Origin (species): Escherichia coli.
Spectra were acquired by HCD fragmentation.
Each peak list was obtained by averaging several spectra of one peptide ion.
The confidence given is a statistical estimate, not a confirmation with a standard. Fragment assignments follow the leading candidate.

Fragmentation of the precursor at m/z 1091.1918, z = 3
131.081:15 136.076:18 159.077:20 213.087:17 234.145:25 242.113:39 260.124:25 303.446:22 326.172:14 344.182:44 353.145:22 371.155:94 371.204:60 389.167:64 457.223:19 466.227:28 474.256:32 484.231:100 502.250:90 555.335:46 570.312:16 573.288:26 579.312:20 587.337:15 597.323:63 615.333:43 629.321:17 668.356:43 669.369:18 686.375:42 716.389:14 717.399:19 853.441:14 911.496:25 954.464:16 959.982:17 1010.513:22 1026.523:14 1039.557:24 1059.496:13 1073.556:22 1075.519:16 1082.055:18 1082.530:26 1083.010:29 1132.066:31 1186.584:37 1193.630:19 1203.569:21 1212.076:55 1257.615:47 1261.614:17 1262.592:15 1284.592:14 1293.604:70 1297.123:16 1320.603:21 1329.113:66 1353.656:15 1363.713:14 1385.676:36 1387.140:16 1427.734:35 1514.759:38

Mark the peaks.
  234.15 y2
  371.20 y3
  555.34 y5
  911.50 y8
  1039.56 y9
  1186.58 y10
  1257.62 y11
  629.32 y11++
  1427.73 y13
  1514.76 y14
  959.98 y18++
  1010.51 y19++
  1132.07 y21++
  1212.08 y22++
  1293.60 y23++
  1329.11 y24++
  1385.68 y25++
  159.08 b2
  260.12 b3
  389.17 b4
  502.25 b5
  615.33 b6
  686.38 b7
  1193.63 y11-CH4SO
  1203.57 y22-NH3++
  1261.61 y23-CH4SO++
  1284.59 y23-H2O++
  1297.12 y24-CH4SO++
  1320.60 y24-NH3++
  1353.66 y25-CH4SO++
  242.11 b3-H2O
  371.16 b4-H2O
  484.23 b5-H2O
  597.32 b6-H2O
  668.36 b7-H2O
  131.08 a2
  474.26 a5
  587.34 a6
  326.17 TEL-H2O internal
  344.18 TEL internal
  136.08 imm(Y)
  669.37 b7-H2O isotope

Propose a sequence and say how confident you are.
SATELLAYC(+57.02)NETGFSLSGLAM(+15.99)QNELALHSK
ID confidence: high, 99%
Other contenders: none found

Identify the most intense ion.
The signal at m/z 484.231 is annotated b5-H2O: the first 5 residues (SATEL), charge 1+ after loss of water.

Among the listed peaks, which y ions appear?
y2, y3, y5, y8, y9, y10, y11, y13, y14, y18, y19, y21, y22, y23, y24 and y25.

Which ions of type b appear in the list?
b2, b3, b4, b5, b6 and b7.

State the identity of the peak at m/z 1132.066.
The ion at m/z 1132.066 is y21++, corresponding to the last 21 residues (NETGFSLSGLAMQNELALHSK), charge 2+.